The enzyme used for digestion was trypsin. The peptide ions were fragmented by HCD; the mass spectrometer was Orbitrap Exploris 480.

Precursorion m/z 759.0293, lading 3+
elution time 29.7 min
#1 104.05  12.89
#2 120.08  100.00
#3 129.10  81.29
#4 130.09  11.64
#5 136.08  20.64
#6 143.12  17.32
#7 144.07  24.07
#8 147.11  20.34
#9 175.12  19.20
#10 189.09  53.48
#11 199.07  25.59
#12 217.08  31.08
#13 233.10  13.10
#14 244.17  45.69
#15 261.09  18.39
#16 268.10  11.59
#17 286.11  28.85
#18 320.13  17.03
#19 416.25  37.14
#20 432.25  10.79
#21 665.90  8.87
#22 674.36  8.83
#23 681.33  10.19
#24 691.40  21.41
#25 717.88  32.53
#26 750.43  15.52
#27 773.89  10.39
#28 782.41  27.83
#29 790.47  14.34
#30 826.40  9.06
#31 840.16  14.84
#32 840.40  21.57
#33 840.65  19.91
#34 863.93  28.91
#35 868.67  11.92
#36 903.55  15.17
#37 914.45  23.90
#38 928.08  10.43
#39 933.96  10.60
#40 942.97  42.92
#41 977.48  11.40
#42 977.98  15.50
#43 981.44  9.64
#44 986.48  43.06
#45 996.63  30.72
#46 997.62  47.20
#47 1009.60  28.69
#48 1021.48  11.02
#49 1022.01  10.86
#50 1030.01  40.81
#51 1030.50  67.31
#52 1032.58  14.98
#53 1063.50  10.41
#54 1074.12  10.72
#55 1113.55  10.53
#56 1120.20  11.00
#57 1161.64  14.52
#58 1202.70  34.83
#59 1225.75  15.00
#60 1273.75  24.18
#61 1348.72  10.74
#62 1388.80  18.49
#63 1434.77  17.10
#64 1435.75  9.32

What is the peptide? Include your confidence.
DTSSGTYESWEELVMKKER
Chance of being right: 99%

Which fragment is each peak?
189.09 (a(2)), 986.48 (y(16)^2+), 942.97 (y(15)^2+), 1030.01 (y(17)^2+), 717.88 (y(11)^2+), 217.08 (b(2)), 863.93 (y(13)^2+), 286.11 (b(3)-H2O), 782.41 (y(12)^2+), 199.07 (b(2)-H2O), 914.45 (y(14)^2+), 691.40 (y(5)), 136.08 (immonium Y), 175.12 (y(1)), 1434.77 (y(11)), 977.98 (y(16)-NH3^2+), 903.55 (y(7)), 1032.58 (y(8)), 1161.64 (y(9)), 790.47 (y(6)), 104.05 (immonium M), 977.48 (y(16)-H2O^2+), 1021.48 (y(17)-NH3^2+), 432.25 (y(3)), 933.96 (y(15)-H2O^2+), 773.89 (y(12)-NH3^2+), 674.36 (y(10)^2+)

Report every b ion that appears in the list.
b2.

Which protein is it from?
Phosphate-binding protein (C3Y92_03205, A0A4P6HGM9, Solidesulfovibrio carbinolicus), residues 149 to 167.

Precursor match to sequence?
Computed m/z 759.0231, giving +8.2 ppm error.